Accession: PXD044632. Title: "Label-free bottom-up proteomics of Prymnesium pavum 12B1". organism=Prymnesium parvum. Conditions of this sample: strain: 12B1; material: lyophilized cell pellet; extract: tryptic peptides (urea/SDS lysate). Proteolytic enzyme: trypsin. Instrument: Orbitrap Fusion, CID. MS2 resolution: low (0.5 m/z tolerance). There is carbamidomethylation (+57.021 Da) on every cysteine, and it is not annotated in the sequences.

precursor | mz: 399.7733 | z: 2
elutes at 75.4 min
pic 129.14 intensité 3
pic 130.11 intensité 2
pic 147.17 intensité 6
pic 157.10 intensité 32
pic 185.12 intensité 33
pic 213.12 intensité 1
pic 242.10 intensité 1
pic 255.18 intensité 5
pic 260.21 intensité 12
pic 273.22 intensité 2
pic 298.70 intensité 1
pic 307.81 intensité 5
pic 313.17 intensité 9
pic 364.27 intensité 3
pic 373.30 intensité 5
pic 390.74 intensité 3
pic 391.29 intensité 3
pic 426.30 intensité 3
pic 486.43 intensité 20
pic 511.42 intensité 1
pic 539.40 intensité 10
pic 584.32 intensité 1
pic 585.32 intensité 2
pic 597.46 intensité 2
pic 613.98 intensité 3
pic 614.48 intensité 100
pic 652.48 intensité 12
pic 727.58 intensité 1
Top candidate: AIQIIIK
P(correct): 0.60
Alternatives: ALQLLLK (0.35)
Mass alone cannot separate the I and L versions.
Measured neutral mass: 797.532 Da
Assignments, assuming the first: y1 147.17; y2 260.21; y3 373.30; y4 486.43; y5 614.48; y5(2+) 307.81; y6(2+) 364.27; b2 185.12; b3 313.17; b4 426.30; b5 539.40; b6 652.48; y1-18 129.14; y5-17 597.46; a2 157.10; precursor-18(2+) 390.74